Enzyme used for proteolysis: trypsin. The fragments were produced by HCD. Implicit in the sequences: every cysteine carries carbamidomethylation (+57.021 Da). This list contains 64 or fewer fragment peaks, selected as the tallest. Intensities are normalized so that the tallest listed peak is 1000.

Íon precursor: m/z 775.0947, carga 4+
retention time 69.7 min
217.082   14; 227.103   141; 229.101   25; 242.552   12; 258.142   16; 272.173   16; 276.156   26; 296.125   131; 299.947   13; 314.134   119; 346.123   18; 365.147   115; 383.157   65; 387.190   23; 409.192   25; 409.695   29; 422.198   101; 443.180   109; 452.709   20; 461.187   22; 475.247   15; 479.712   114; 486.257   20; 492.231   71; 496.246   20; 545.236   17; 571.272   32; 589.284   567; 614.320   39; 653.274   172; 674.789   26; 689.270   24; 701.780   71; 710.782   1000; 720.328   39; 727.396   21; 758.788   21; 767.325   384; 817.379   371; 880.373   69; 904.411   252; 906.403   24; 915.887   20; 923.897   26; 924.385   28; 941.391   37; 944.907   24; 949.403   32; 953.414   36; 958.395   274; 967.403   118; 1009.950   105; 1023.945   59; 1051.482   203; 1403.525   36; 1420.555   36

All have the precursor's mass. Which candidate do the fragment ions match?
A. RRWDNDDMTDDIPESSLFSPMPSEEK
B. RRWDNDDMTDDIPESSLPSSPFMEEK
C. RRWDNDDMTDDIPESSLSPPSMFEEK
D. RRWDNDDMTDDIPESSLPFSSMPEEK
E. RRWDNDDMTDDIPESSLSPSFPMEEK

Result: A, RRWDNDDMTDDIPESSLFSPMPSEEK.

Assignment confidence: 99%
Assignments: y2 = 276.156 | y4 = 492.231 | y5 = 589.284 | y6 = 720.328 | y7 = 817.379 | y7++ = 409.192 | y8 = 904.411 | y8++ = 452.709 | y9 = 1051.482 | b4 = 614.320 | b6++ = 422.198 | b7++ = 479.712 | b8++ = 545.236 | b10++ = 653.274 | b11 = 1420.555 | b11++ = 710.782 | b12++ = 767.325 | b14++ = 880.373 | b15++ = 923.897 | b16++ = 967.403 | b17++ = 1023.945 | y2-H2O = 258.142 | y3-H2O = 387.190 | y5-H2O = 571.272 | b11-NH3 = 1403.525 | b11-H2O++ = 701.780 | internal TD = 217.082 | internal PE = 227.103 | internal PM = 229.101 | internal PES-H2O = 296.125 | internal PES = 314.134 | internal SEE = 346.123 | internal PSEE = 443.180